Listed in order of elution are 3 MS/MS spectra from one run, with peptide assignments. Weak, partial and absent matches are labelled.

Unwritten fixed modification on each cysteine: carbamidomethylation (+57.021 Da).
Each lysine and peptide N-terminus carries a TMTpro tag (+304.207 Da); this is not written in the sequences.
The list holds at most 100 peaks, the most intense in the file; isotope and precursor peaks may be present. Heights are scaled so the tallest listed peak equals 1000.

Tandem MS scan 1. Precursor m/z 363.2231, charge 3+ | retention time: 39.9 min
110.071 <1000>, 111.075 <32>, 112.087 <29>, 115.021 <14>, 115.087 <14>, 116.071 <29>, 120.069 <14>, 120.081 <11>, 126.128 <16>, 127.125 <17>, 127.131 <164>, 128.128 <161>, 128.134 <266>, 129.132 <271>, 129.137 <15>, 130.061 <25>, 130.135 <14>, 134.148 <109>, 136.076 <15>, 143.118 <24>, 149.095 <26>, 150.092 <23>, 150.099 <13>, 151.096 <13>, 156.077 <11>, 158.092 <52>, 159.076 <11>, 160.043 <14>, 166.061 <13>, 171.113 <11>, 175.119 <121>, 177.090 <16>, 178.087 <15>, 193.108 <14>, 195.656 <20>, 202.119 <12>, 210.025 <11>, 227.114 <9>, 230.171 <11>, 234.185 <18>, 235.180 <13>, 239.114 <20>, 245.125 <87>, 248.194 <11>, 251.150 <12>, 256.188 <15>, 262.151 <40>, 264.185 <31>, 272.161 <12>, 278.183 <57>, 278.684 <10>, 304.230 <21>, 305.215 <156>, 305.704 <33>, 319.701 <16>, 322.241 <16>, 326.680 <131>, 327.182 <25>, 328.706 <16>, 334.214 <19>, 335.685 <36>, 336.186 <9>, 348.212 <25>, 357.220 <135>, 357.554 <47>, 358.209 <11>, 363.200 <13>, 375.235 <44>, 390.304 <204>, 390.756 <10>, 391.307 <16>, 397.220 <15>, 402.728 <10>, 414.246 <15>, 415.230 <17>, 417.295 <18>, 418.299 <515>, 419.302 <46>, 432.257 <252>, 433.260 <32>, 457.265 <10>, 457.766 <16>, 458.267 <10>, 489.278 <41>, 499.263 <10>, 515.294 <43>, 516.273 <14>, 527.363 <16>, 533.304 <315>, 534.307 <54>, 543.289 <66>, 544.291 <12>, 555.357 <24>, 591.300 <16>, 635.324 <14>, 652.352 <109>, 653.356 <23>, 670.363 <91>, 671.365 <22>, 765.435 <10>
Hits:
  IHTGLSR (probable, 90%)
Modified residues: only the fixed ones
From protein: 2-oxoglutarate dehydrogenase-like, mitochondrial (Ogdhl, E9Q7L0)
Protein's organism: Mus musculus
Residues the ladder does not order: none
Fragment ions: 110.071 [immonium H]; 111.075 [immonium H M+1]; 112.087 [immonium R-NH3]; 126.128 [reporter ion]; 127.125 [reporter ion]; 127.131 [reporter ion]; 128.128 [reporter ion]; 128.134 [reporter ion]; 129.132 [reporter ion]; 129.137 [reporter ion]; 130.135 [reporter ion]; 134.148 [reporter ion]; 143.118 [internal-GL-CO]; 158.092 [y1-NH3]; 159.076 [internal-TG]; 171.113 [internal-GL]; 175.119 [y1]; 239.114 [internal-HT]; 245.125 [y2-NH3]; 262.151 [y2]; 272.161 [internal-TGL]; 278.183 [b2^2]; 278.684 [b2^2 M+1]; 305.215 [tag ion]; 319.701 [b3-H2O^2]; 326.680 [y6-H2O^2]; 327.182 [y6-H2O^2 M+1]; 328.706 [b3^2]; 335.685 [y6^2]; 336.186 [y6^2 M+1]; 348.212 [b4-H2O^2]; 357.220 [b4^2]; 358.209 [y3-NH3]; 375.235 [y3]; 390.304 [a1]; 391.307 [a1 M+1]; 414.246 [y4-H2O]; 415.230 [y4-NH3]; 418.299 [b1]; 419.302 [b1 M+1]; 432.257 [y4]; 433.260 [y4 M+1]; 515.294 [y5-H2O]; 516.273 [y5-NH3]; 527.363 [a2]; 533.304 [y5]; 534.307 [y5 M+1]; 555.357 [b2]; 652.352 [y6-H2O]; 653.356 [y6-H2O M+1]; 670.363 [y6]; 671.365 [y6 M+1]

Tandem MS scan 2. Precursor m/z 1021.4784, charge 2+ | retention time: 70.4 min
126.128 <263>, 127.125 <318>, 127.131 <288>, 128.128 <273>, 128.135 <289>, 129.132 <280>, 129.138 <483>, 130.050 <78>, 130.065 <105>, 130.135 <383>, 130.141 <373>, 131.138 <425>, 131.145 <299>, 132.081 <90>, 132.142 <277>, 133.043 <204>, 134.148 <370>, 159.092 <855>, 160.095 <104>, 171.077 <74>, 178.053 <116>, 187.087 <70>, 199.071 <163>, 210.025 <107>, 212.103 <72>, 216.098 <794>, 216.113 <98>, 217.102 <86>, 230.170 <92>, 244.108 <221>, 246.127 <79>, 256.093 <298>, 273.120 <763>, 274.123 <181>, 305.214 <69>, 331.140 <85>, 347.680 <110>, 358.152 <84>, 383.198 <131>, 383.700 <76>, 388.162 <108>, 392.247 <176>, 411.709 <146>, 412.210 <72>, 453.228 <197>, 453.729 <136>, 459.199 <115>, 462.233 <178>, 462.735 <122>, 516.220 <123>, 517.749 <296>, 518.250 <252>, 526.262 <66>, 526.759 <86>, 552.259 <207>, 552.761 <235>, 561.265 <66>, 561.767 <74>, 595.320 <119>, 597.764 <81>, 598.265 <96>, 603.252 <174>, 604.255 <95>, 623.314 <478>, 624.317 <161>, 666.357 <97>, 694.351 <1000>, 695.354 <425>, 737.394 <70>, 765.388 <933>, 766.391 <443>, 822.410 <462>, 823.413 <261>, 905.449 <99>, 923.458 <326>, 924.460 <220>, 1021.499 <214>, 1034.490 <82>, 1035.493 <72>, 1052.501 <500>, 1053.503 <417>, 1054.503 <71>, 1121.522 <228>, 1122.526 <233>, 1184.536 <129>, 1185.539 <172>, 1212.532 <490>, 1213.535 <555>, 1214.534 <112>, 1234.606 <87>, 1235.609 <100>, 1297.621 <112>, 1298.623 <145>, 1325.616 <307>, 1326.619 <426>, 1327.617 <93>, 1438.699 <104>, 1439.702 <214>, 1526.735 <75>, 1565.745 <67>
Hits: no peptide assigned

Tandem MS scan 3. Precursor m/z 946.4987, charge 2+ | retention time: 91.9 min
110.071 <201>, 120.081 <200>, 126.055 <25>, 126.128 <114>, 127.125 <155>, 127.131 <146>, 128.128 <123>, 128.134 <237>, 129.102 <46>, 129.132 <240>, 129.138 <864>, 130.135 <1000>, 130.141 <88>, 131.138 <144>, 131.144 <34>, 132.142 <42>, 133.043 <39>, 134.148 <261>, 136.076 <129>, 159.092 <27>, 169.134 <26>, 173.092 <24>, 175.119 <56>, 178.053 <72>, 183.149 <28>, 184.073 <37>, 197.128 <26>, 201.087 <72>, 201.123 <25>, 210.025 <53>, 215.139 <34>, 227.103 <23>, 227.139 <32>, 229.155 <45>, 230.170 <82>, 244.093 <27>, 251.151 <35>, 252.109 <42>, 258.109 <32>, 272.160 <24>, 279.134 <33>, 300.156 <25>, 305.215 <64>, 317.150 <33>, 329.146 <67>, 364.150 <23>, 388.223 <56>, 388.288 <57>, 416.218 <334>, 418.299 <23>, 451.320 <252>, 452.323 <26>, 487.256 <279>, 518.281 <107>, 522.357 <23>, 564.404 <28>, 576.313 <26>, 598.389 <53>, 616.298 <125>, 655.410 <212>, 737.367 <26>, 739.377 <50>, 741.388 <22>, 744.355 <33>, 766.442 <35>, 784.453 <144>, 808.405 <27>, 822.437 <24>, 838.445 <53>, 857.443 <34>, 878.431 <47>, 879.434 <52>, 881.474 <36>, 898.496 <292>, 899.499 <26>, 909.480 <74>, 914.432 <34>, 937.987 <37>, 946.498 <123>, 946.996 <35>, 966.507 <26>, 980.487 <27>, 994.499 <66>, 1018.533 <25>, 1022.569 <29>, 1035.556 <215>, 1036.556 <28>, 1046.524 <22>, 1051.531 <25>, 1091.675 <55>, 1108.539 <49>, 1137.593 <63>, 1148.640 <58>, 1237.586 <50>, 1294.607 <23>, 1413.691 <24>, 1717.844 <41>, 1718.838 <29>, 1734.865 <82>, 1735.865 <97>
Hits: no reliable match

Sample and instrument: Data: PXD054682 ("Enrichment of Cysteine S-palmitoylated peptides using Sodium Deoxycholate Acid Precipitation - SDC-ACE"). Species listed for the study: Acyrthosiphon pisum and Mus musculus. Sample conditions: material: tissue membrane protein fraction (pooled TMT mix of six tissues); tmt channels: kidney, heart, brain, liver, brown adipose tissue, white adipose tissue (2 replicates each), tissue mixture; extract: SDC-ACE enriched de-palmitoylated peptides; method: TMTpro labelling, high pH RP fractionation, Orbitrap Exploris 480, HCD; fraction: high pH fraction 05. Digestion protease: trypsin. Ions fragmented via HCD.